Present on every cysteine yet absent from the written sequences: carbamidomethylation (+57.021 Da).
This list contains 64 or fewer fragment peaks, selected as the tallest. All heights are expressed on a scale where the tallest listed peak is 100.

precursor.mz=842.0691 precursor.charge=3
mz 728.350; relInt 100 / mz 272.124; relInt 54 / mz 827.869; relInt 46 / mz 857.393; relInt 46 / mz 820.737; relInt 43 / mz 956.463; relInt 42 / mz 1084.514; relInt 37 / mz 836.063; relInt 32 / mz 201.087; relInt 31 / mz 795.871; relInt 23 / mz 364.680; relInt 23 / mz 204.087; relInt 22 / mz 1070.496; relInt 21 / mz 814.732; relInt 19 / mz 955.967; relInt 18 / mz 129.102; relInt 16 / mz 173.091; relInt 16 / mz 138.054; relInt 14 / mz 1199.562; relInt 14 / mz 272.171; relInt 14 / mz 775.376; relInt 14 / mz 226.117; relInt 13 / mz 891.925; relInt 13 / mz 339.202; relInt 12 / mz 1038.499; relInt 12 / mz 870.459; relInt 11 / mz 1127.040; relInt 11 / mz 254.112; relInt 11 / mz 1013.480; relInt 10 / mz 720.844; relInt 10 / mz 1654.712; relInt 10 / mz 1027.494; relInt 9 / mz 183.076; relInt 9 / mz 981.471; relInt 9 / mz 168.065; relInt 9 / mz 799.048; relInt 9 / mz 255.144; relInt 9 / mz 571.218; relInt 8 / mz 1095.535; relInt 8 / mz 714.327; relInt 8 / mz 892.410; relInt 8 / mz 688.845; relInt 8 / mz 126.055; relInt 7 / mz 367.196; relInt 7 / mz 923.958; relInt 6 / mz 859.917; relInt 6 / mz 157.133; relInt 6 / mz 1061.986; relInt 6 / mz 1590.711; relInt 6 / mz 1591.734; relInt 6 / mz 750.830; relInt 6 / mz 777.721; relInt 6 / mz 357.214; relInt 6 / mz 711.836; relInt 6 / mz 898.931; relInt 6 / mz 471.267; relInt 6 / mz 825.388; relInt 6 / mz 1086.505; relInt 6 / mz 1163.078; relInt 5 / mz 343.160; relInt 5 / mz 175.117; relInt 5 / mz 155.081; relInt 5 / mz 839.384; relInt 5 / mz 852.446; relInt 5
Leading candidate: EAALNDKKPGP(ox)GMN(deam)GAVEPCAQPR
Estimated probability: 75%
Next best: EAALNDKKPGPGM(ox)N(deam)GAVEPCAQPR, probability 15%; EAALNDKKP(ox)GPGMN(deam)GAVEPCAQPR, probability 5%
The fragments leave the site open.
Protein: Na(+)/H(+) exchange regulatory cofactor NHE-RF3 (Pdzk1, Q9JIL4); Location: 111-134; Organism: Mus musculus; Measured neutral mass: 2523.185 Da
Matched peaks under the best match: y1 +R = 175.117; y2 +P = 272.171; y4 +AQ = 471.267; y6 +PC = 728.350; y6^2+ = 364.680; y7 +E = 857.393; y8 +V = 956.463; y9 +A = 1027.494; y10 +G = 1084.514; y11 +N(deam) = 1199.562; y14^2+ +P(ox)GM = 750.830; y16 +PG = 1654.712; y16^2+ = 827.869; y17^2+ +K = 891.925; y18^2+ +K = 955.967; y19^2+ +D = 1013.480; y20^2+ +N = 1070.496; y21^2+ +L = 1127.040; y22^3+ +A = 775.376; y23^3+ +A = 799.048; b2 +EA = 201.087; b3 +A = 272.124; b8 = 870.459; b14^2+ = 720.844; b18^2+ = 898.931; y2-NH3 = 255.144; y7-H2O = 839.384; y20-NH3^2+ = 1061.986; b2-H2O = 183.076; b3-H2O = 254.112; b4-H2O = 367.196; b8-H2O = 852.446; b14-H2O^2+ = 711.836; b17-H2O^2+ = 825.388; a2 = 173.091; precursor-H2O^3+ = 836.063; internal PG = 155.081; internal QP = 226.117; internal LND = 343.160; internal PGP(ox)GMN(deam) = 571.218

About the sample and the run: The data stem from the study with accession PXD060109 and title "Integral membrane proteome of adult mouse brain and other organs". The sample was obtained from Mus musculus. Sample details: genotype: wild type; material: kidney; extract: integral membrane fraction (carbonate-extracted); time: adult. The digest was prepared with trypsin.